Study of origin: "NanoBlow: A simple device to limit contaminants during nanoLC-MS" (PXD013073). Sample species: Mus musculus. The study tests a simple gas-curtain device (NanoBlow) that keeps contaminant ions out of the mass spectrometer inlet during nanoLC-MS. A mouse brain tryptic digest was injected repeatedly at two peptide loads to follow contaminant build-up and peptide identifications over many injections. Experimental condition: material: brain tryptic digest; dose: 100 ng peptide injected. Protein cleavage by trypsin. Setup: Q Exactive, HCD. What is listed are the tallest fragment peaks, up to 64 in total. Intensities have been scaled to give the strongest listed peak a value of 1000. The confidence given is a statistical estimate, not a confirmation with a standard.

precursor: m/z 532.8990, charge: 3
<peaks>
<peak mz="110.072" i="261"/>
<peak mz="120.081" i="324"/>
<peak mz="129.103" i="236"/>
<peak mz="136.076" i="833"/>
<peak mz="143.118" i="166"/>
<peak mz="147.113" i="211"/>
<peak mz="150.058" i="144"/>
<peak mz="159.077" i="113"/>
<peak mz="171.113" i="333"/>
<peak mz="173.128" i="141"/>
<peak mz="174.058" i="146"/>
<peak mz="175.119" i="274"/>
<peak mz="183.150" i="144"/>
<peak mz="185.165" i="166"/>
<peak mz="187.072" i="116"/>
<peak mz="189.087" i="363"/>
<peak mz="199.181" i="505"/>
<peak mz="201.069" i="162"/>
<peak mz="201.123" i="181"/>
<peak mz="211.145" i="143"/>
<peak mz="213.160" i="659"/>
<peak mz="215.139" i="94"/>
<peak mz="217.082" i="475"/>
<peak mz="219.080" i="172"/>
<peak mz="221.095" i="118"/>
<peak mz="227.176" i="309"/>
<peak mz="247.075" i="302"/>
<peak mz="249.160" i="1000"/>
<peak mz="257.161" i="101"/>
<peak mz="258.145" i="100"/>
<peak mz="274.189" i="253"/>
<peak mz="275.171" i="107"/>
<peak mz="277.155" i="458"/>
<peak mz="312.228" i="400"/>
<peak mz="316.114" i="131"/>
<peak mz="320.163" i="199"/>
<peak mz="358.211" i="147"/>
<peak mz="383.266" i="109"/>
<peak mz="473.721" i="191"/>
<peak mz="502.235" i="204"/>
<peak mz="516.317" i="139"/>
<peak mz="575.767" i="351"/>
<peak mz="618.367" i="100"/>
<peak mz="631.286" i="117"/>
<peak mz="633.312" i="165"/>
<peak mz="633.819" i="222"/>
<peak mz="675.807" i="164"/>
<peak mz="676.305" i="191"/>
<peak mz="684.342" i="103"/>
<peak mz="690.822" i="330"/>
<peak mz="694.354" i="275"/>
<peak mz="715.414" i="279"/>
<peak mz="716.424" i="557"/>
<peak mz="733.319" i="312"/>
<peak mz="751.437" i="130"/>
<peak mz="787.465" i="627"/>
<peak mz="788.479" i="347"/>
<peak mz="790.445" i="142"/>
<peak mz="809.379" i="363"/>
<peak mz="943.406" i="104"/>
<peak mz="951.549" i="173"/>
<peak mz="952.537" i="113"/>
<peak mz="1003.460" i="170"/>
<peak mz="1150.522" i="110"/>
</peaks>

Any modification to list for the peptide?
The answer is no.

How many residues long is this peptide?
Residue count: 14.

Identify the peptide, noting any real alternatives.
{"MDAEFGHDSGFEVR": "99%"}

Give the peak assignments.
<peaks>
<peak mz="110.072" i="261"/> immonium H
<peak mz="120.081" i="324"/> immonium F
<peak mz="129.103" i="236"/> unassigned
<peak mz="136.076" i="833"/> unassigned
<peak mz="143.118" i="166"/> unassigned
<peak mz="147.113" i="211"/> unassigned
<peak mz="150.058" i="144"/> unassigned
<peak mz="159.077" i="113"/> unassigned
<peak mz="171.113" i="333"/> unassigned
<peak mz="173.128" i="141"/> unassigned
<peak mz="174.058" i="146"/> unassigned
<peak mz="175.119" i="274"/> y1+
<peak mz="183.150" i="144"/> unassigned
<peak mz="185.165" i="166"/> unassigned
<peak mz="187.072" i="116"/> unassigned
<peak mz="189.087" i="363"/> unassigned
<peak mz="199.181" i="505"/> unassigned
<peak mz="201.069" i="162"/> unassigned
<peak mz="201.123" i="181"/> unassigned
<peak mz="211.145" i="143"/> unassigned
<peak mz="213.160" i="659"/> unassigned
<peak mz="215.139" i="94"/> unassigned
<peak mz="217.082" i="475"/> unassigned
<peak mz="219.080" i="172"/> a2+
<peak mz="221.095" i="118"/> unassigned
<peak mz="227.176" i="309"/> unassigned
<peak mz="247.075" i="302"/> b2+
<peak mz="249.160" i="1000"/> unassigned
<peak mz="257.161" i="101"/> y2-NH3+
<peak mz="258.145" i="100"/> unassigned
<peak mz="274.189" i="253"/> y2+
<peak mz="275.171" i="107"/> unassigned
<peak mz="277.155" i="458"/> unassigned
<peak mz="312.228" i="400"/> unassigned
<peak mz="316.114" i="131"/> internal DAE
<peak mz="320.163" i="199"/> unassigned
<peak mz="358.211" i="147"/> unassigned
<peak mz="383.266" i="109"/> unassigned
<peak mz="473.721" i="191"/> y8++
<peak mz="502.235" i="204"/> y9++
<peak mz="516.317" i="139"/> unassigned
<peak mz="575.767" i="351"/> y10++
<peak mz="618.367" i="100"/> unassigned
<peak mz="631.286" i="117"/> y11-H2O++
<peak mz="633.312" i="165"/> unassigned
<peak mz="633.819" i="222"/> unassigned
<peak mz="675.807" i="164"/> y12++
<peak mz="676.305" i="191"/> y12++ iso1
<peak mz="684.342" i="103"/> unassigned
<peak mz="690.822" i="330"/> unassigned
<peak mz="694.354" i="275"/> y6+
<peak mz="715.414" i="279"/> unassigned
<peak mz="716.424" i="557"/> unassigned
<peak mz="733.319" i="312"/> y13++
<peak mz="751.437" i="130"/> unassigned
<peak mz="787.465" i="627"/> unassigned
<peak mz="788.479" i="347"/> unassigned
<peak mz="790.445" i="142"/> unassigned
<peak mz="809.379" i="363"/> y7+
<peak mz="943.406" i="104"/> unassigned
<peak mz="951.549" i="173"/> unassigned
<peak mz="952.537" i="113"/> unassigned
<peak mz="1003.460" i="170"/> y9+
<peak mz="1150.522" i="110"/> y10+
</peaks>